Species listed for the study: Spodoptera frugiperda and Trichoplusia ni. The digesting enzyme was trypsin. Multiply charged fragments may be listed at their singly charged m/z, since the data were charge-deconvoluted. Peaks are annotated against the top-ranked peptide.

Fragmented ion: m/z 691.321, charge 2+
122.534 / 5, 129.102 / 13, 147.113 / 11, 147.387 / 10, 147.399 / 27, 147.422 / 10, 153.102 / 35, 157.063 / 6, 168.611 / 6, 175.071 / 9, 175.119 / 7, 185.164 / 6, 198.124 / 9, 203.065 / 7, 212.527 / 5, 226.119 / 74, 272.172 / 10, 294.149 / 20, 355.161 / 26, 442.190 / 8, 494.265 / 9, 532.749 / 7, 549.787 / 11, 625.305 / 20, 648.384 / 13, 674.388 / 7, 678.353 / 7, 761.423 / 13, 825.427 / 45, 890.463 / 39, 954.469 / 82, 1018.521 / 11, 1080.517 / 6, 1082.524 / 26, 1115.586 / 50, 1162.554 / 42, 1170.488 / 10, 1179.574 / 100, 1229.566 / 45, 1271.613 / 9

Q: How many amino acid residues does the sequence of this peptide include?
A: 12 residues.

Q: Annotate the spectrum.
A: 147.113 (y1 +K); 294.149 (y2 +M(ox)); 494.265 (y4 +SL); 625.305 (y5 +M); 825.427 (y7 +SI); 954.469 (y8 +E); 1082.524 (y9 +Q); 1179.574 (y10 +P); 203.065 (b2 +SD); 129.102 (y1-H2O); 674.388 (y6-CH4SO); 761.423 (y7-CH4SO); 890.463 (y8-CH4SO); 1018.521 (y9-CH4SO); 1162.554 (y10-NH3); 175.071 (a2); 198.124 (internal-PQ-CO); 226.119 (internal-PQ); 355.161 (internal-PQE)

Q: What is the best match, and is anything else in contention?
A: SDPQESIMSLM(ox)K - almost certain, 99%

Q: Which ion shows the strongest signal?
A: m/z 1179.574 = y10; the last 10 residues (PQESIMSLMK), charge 1+.